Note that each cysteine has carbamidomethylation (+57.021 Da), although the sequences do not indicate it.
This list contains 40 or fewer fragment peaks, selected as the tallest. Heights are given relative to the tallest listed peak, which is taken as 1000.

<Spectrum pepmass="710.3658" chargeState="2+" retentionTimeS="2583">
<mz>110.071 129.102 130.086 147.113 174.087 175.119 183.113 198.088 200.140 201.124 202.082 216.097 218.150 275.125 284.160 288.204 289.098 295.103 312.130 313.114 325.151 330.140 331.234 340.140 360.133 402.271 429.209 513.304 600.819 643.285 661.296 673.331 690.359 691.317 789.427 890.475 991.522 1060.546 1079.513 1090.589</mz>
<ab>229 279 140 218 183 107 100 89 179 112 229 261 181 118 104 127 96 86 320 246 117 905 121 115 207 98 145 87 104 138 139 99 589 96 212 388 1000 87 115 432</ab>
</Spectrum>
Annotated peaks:
y1-H2O 129.102
y1-NH3 130.086
y1 147.113
a2 174.087
int SQ-H2O 198.088
y2-H2O 200.140
y2-NH3 201.124
b2 202.082
int SQ 216.097
y2 218.150
int CQ 289.098
b3-H2O 312.130
b3-NH3 313.114
b3 330.140
y3 331.234
int CQA 360.133
y4 402.271
b4 429.209
y5-NH3 513.304
y11-H2O²⁺ 600.819
y6-NH3 673.331
y6 690.359
y7 789.427
y8 890.475
y9 991.522
y10 1090.589
Candidate: NSQVTTVCQALAK (prob. 0.99)
Mass error: -1.2 ppm
Intensity explained: 80%
Bond coverage: 10 of 12
From protein: Palmitoyl-protein thioesterase 1 (PPT1, P50897)
Position in protein: 89-101
Protein's organism: Homo sapiens
Neutral mass: 1418.717 Da
Order not fixed by the main ion series: N1-S2, C8-Q9

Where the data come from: In terms of species, the sample is from Homo sapiens. Experimental condition: clinical group: histologically normal; time: adult; material: B cells; extract: basic reversed-phase peptide fractionation; method: basic reversed-phase fractionation, LTQ Orbitrap Elite; fraction: 05. The data were collected using HCD fragmentation.